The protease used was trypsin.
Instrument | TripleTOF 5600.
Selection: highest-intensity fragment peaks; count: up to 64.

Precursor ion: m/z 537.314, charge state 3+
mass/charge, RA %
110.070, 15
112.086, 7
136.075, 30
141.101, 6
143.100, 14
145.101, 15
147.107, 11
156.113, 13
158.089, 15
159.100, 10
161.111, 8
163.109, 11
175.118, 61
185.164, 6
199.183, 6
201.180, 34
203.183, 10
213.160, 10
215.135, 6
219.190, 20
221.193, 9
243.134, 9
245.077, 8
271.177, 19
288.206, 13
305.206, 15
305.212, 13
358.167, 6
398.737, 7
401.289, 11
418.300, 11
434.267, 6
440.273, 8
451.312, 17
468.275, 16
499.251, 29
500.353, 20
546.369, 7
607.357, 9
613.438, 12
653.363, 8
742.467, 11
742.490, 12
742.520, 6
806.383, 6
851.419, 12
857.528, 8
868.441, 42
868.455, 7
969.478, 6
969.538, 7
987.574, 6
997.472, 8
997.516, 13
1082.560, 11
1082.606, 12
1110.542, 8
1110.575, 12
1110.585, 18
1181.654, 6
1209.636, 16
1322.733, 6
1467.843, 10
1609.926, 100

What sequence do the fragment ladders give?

In neutral form, the 3+ precursor at m/z 537.314 has a mass of 1608.920 Da.

y-ion ladder, read starting at the C-terminus, from H2O plus a proton (19.018):
y1 175.118: +156.100 = R
y2 288.206: +113.088 = L/I
y3 401.289: +113.083 = L/I
y4 500.353: +99.064 = V
y5 613.438: +113.085 = L/I
y6 742.490: +129.052 = E
Last y ion to MH+: 867.44 = an unresolved gap

b series, read from the N-terminus, beginning at a proton (1.007):
b1 468.275: +467.268 = Y with the terminal +304.21
b 868.441: +400.166 = an unresolved gap
b 997.472: +129.031 = E
b 1110.575: +113.103 = L/I
b 1209.636: +99.061 = V
b 1322.733: +113.097 = L/I
Whole peptide (MH+, less water) minus the last b ion: 269.18 = a gap that may be L/I + R (this step gives no order)

Partial sequence: (itraq8)-Y{400.166}ELVLLR. L stands for leucine or isoleucine, which have the same mass.

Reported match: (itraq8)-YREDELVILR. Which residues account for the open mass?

RED accounts for the 400.166 gap (calc. 400.171).
Total: 1608.914 Da calculated, 1608.920 Da from the precursor.

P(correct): 99%
Marked peaks: parent = 1609.926; y1 = 175.118; b4 = 868.441; imm Y = 136.075; b5(2+) = 499.251; y4 = 500.353; y2-NH3 = 271.177; b7 = 1209.636; b1 = 468.275; y2 = 288.206; intact tag = 305.212; y5 = 613.438; y6 = 742.490; b4-NH3 = 851.419; b6 = 1110.575; y3 = 401.289; b2-NH3 = 607.357; b5 = 997.472; a1 = 440.273; b8-NH3(2+) = 653.363; imm R-NH3 = 112.086; y8-NH3 = 969.538; b8 = 1322.733